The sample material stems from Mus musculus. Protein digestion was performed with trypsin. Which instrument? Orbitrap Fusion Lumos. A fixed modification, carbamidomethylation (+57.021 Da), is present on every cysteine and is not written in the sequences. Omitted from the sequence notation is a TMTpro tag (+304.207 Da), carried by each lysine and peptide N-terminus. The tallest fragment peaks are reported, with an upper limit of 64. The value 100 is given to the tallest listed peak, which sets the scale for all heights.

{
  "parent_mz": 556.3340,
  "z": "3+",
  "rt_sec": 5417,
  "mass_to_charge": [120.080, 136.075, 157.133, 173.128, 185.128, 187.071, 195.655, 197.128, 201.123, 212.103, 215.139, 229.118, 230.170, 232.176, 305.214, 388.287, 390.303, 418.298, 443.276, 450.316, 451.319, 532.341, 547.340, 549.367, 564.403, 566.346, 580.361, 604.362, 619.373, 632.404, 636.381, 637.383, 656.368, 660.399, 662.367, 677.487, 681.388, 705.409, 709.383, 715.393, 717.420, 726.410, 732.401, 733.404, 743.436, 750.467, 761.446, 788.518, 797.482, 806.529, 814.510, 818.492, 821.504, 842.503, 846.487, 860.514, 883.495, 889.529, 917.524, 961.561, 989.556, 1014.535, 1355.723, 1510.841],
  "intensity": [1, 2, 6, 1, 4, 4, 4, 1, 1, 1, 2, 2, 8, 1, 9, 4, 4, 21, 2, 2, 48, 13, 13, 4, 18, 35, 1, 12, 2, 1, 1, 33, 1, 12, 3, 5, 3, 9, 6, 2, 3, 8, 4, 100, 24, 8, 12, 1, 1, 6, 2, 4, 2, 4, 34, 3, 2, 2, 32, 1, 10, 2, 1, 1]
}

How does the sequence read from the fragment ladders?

Since the precursor at m/z 556.3340 has charge 3+, its neutral mass is 1665.980 Da.

For the y series, read from the C-terminus and start from water plus a proton (19.018):
y1 451.319: +432.301 = K(+304.21)
y2 566.346: +115.027 = D
y3 637.383: +71.037 = A
y4 750.467: +113.084 = L/I
y5 821.504: +71.037 = A
MH+ exceeds the last y ion by 845.48, corresponding to an unread stretch

b series, read from the N-terminus, beginning at a proton (1.007):
b1 418.298: +417.291 = L/I with the terminal +304.21
b2 547.340: +129.042 = E
b3 604.362: +57.022 = G
b4 733.404: +129.042 = E
b5 846.487: +113.083 = L/I
b6 917.524: +71.037 = A

Peptide match LEGELALADK; calc. mass 1665.980 Da. The mass differences alone cannot distinguish L from I.

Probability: 99%
Fragment matches:
LA-CO internal 157.133
LA internal 185.128
EG internal 187.071
cleaved tag 305.214
a1 390.303
b1 418.298
y1 451.319
b2 547.340
y2 566.346
b3 604.362
y3-H2O 619.373
y3 637.383
a4 705.409
b4-H2O 715.393
b4 733.404
y4 750.467
a5 818.492
y5 821.504
b5 846.487
a6 889.529
b6 917.524